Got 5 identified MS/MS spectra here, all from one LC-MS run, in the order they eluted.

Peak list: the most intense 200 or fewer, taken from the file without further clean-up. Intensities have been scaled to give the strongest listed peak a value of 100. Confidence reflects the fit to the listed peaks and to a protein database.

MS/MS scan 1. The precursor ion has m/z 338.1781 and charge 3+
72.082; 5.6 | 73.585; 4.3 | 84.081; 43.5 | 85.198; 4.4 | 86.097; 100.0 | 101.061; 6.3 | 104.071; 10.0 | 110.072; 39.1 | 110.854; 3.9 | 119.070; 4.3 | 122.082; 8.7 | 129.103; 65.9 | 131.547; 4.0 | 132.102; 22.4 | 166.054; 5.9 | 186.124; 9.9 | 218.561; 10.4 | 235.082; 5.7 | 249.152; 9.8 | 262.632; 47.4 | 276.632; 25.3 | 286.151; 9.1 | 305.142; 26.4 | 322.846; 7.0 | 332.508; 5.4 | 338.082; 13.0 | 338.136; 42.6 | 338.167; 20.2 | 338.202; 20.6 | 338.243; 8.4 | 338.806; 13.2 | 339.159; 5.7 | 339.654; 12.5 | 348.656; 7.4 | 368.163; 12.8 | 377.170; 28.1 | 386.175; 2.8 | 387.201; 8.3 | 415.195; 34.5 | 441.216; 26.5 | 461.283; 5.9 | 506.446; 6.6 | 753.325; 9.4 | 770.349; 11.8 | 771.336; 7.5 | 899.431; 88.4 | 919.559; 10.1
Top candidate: REEHGSGKI [firm]
Modifications: none | Calculated monoisotopic mass: 1011.5098 Da | Order not shown by the fragments: R1-E2
Labelled peaks: 84.081 [imm K-NH3], 86.097 [imm L/I], 110.072 [imm H], 132.102 [y1], 186.124 [int GK], 276.632 [b4^2], 286.151 [b2], 305.142 [b5^2], 348.656 [b6^2], 368.163 [b7-H2O^2], 377.170 [b7^2], 387.201 [a3], 415.195 [b3], 441.216 [b8^2], 753.325 [b7]

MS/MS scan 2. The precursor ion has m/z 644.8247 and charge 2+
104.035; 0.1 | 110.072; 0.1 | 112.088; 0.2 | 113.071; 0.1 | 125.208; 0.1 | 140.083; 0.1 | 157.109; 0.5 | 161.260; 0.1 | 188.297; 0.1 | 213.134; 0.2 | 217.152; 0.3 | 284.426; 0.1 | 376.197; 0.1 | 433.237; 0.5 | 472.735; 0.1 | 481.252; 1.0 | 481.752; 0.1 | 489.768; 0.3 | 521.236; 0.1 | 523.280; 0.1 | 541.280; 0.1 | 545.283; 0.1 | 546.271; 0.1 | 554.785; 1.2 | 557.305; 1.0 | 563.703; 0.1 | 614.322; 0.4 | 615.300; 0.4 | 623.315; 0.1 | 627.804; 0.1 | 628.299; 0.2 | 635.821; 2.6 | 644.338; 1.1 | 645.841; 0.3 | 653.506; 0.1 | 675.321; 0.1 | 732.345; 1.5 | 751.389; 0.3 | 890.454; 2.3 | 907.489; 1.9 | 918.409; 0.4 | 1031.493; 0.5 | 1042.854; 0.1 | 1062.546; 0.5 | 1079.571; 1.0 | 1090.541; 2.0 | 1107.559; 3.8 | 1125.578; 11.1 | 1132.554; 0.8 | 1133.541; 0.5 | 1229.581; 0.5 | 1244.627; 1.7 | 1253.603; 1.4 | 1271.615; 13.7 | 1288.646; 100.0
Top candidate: RTLGEGHRAEY [good]
Modifications: none | Calculated monoisotopic mass: 1287.6320 Da | Order not shown by the fragments: G4-E5
Labelled peaks: 110.072 [imm H], 112.088 [imm R-NH3], 376.197 [b7^2], 481.252 [b9-NH3^2], 481.752 [b9-NH3^2 M+1], 489.768 [b9^2], 521.236 [y4-NH3], 545.283 [b10-H2O^2], 557.305 [b5], 614.322 [b6], 635.821 [prec-H2O^2], 675.321 [y5], 732.345 [y6], 751.389 [b7], 890.454 [b8-NH3], 907.489 [b8], 918.409 [y8], 1031.493 [y9], 1079.571 [a10], 1090.541 [b10-NH3], 1107.559 [b10], 1132.554 [y10], 1288.646 [prec]

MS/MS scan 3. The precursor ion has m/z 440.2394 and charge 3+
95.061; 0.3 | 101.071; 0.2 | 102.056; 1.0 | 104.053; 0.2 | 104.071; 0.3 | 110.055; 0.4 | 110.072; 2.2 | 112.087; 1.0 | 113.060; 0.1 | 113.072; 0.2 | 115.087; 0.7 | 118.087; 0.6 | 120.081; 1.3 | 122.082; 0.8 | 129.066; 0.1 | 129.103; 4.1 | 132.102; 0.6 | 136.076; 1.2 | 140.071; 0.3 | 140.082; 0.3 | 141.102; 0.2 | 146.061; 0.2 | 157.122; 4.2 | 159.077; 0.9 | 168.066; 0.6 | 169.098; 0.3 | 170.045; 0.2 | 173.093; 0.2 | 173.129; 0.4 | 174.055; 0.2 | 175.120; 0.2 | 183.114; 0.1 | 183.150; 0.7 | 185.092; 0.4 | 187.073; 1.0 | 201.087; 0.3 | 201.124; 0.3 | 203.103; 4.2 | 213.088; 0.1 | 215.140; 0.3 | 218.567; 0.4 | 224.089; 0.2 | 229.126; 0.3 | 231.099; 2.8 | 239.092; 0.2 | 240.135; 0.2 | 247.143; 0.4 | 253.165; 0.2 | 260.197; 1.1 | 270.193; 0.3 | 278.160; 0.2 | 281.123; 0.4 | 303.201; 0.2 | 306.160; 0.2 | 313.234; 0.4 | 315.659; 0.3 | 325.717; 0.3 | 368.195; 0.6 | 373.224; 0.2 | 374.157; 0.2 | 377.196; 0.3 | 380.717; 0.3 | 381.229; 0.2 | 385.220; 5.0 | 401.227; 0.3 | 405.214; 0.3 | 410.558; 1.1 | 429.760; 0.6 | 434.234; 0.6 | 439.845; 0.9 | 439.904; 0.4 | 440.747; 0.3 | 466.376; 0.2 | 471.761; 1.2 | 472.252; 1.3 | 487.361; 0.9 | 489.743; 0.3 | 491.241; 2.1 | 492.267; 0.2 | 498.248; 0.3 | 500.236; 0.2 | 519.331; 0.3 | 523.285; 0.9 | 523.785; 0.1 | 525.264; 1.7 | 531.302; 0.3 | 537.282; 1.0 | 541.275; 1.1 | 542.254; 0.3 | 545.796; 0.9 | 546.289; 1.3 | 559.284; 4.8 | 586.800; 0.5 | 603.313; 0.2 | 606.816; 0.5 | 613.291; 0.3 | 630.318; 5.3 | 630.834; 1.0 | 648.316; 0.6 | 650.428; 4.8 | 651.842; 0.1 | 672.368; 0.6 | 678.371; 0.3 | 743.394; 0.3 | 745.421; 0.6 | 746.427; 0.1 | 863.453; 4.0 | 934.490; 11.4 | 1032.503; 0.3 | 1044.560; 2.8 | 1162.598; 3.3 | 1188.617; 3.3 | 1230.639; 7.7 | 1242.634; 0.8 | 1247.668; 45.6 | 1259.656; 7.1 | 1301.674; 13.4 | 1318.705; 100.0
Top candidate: RLDSSIRNMRA [firm]
Modifications: none | Calculated monoisotopic mass: 1317.6936 Da | Order not shown by the fragments: R10-A11
Labelled peaks: 104.053 [imm M], 112.087 [imm R-NH3], 253.165 [b2-NH3], 270.193 [b2], 315.659 [y5-NH3^2], 368.195 [b3-NH3], 377.196 [y3], 380.717 [y6^2], 385.220 [b3], 434.234 [prec-H2O^3], 471.761 [b8^2], 472.252 [b4], 491.241 [y4], 525.264 [y9^2], 537.282 [b9^2], 541.275 [b5-H2O], 542.254 [b5-NH3], 559.284 [b5], 606.816 [b10-NH3^2], 630.318 [y5-NH3], 672.368 [b6], 743.394 [y6-NH3], 934.490 [y8], 1162.598 [y10], 1318.705 [prec]

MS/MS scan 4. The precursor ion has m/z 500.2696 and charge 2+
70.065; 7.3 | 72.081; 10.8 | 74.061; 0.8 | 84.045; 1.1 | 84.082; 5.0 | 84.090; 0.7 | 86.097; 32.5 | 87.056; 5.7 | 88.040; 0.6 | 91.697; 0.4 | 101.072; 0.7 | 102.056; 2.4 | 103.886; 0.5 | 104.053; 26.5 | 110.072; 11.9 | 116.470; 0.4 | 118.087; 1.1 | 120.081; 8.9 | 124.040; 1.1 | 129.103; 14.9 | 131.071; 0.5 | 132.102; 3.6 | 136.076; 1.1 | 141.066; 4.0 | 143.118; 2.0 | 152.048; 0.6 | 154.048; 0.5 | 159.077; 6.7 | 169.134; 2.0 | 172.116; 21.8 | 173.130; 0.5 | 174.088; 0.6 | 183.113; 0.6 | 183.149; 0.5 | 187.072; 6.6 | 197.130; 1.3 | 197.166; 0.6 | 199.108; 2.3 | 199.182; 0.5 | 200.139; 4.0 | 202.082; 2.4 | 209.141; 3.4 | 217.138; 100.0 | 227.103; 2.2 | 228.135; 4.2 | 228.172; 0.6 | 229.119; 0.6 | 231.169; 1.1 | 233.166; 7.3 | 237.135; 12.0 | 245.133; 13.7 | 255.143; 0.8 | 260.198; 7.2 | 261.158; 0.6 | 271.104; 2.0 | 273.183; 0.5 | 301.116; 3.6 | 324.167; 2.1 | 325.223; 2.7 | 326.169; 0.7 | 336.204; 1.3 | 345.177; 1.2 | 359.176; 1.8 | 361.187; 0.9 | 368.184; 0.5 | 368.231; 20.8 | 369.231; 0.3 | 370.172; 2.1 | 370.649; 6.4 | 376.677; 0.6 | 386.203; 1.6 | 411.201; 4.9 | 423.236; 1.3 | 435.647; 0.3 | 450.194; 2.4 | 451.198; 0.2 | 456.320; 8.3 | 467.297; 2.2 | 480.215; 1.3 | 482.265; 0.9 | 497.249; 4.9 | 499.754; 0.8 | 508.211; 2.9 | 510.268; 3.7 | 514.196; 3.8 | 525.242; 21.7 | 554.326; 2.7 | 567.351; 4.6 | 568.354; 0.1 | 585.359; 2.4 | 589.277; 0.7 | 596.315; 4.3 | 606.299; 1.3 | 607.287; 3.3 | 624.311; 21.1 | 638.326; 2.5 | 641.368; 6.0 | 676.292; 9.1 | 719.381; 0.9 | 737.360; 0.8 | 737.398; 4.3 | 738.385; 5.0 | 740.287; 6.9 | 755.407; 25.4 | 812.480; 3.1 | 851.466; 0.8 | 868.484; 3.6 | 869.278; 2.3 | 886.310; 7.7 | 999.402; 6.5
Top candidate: MINSSVHVI [firm]
Modifications: none | Calculated monoisotopic mass: 998.5219 Da | Order not shown by the fragments: none
Labelled peaks: 72.081 [imm V], 86.097 [imm L/I], 87.056 [imm N], 104.053 [imm M], 110.072 [imm H], 132.102 [y1], 174.088 [int NS-CO], 200.139 [int IN-CO], 202.082 [int NS], 209.141 [int VH-CO], 217.138 [a2], 228.135 [int IN], 231.169 [y2], 237.135 [int VH], 245.133 [b2], 324.167 [int SVH], 336.204 [int VHV], 359.176 [b3], 368.231 [y3], 369.231 [y3 M+1], 376.677 [b7-NH3^2], 411.201 [int SSVH], 423.236 [int SVHV], 467.297 [y4], 554.326 [y5], 641.368 [y6], 737.398 [y7-H2O], 738.385 [y7-NH3], 755.407 [y7], 851.466 [y8-NH3], 868.484 [y8]

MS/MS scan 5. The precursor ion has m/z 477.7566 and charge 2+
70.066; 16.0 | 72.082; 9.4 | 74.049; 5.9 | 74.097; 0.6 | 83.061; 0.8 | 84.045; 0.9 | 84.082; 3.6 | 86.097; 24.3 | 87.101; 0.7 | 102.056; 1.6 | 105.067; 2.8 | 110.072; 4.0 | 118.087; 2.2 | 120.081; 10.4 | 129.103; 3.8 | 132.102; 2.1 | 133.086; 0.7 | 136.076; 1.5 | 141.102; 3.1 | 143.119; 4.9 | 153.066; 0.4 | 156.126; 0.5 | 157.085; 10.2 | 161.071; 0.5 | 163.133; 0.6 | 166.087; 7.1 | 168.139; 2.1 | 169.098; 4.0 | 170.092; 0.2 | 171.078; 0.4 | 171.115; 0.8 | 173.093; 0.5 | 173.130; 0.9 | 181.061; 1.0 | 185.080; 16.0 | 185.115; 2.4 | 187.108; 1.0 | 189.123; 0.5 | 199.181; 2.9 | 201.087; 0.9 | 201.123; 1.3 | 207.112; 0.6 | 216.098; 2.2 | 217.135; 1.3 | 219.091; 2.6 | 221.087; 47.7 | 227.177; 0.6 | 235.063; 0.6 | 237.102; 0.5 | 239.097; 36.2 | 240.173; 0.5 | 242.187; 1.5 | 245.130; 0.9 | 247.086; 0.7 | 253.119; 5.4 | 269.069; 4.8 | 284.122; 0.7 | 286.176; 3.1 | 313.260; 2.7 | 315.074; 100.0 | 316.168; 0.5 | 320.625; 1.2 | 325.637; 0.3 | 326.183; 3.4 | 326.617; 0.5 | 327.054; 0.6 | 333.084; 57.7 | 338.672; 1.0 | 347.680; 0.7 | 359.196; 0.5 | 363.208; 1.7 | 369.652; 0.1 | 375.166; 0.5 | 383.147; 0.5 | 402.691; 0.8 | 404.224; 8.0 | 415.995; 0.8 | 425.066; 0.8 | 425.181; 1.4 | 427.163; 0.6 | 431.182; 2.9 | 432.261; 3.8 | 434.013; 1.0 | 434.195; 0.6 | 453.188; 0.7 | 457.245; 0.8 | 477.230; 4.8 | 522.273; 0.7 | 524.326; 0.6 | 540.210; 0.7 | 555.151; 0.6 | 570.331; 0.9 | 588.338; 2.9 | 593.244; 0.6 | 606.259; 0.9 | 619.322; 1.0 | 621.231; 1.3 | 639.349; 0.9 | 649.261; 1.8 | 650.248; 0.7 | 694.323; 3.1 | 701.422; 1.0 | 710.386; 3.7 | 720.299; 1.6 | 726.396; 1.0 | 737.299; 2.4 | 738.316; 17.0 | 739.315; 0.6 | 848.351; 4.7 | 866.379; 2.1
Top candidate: FPADVVHGI [good]
Modifications: none | Calculated monoisotopic mass: 953.4971 Da | Order not shown by the fragments: none
Labelled peaks: 70.066 [imm P], 72.082 [imm V], 86.097 [imm L/I], 87.101 [imm L/I M+1], 110.072 [imm H], 120.081 [imm F], 132.102 [y1], 171.115 [y2-H2O], 189.123 [y2], 217.135 [a2], 245.130 [b2], 316.168 [b3], 326.183 [y3], 404.224 [y8^2], 524.326 [y5], 639.349 [y6], 710.386 [y7]

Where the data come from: The sample is from Homo sapiens. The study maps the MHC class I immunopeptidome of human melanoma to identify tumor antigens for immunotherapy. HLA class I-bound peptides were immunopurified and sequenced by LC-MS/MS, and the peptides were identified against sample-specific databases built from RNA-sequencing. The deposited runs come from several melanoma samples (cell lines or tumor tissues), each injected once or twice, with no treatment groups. Experimental condition: extract: MHC class I immunoprecipitated peptides. No protease was used to prepare these peptides. Spectrometer: orbitrap.